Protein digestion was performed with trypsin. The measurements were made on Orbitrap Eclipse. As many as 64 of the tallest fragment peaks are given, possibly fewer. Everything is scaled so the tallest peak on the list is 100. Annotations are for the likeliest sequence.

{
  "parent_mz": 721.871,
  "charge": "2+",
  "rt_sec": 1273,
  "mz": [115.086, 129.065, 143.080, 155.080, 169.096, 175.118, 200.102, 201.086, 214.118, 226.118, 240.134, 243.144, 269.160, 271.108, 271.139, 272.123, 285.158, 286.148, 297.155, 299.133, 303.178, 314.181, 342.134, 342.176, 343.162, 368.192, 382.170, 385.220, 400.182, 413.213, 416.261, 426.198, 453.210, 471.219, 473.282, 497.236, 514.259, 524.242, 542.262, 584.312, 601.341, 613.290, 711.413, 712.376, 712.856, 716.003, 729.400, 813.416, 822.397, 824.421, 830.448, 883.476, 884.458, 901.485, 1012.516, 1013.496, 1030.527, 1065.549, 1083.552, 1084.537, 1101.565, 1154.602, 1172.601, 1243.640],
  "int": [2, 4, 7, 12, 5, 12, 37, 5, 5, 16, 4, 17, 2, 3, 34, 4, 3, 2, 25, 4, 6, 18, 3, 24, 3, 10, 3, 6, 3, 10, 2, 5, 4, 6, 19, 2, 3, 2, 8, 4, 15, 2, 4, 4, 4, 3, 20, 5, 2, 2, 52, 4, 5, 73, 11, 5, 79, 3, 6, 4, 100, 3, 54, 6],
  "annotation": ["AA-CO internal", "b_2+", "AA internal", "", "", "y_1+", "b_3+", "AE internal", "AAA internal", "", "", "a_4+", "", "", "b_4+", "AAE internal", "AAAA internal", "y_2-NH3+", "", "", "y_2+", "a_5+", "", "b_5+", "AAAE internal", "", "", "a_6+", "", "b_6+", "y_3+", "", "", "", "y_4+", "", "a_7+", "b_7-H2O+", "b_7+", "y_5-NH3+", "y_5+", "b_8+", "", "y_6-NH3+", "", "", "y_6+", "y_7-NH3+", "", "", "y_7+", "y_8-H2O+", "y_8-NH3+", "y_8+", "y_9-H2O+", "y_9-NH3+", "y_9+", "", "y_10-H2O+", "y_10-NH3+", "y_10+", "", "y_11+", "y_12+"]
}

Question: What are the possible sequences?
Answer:
1. AGAAAAEATQQGLQR (0.99)

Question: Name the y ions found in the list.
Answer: y1, y2, y3, y4, y5, y6, y7, y8, y9, y10, y11 and y12.

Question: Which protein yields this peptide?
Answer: Surp module domain-containing protein (TGME49_246500, A0A125YJ10), residues 422 to 436.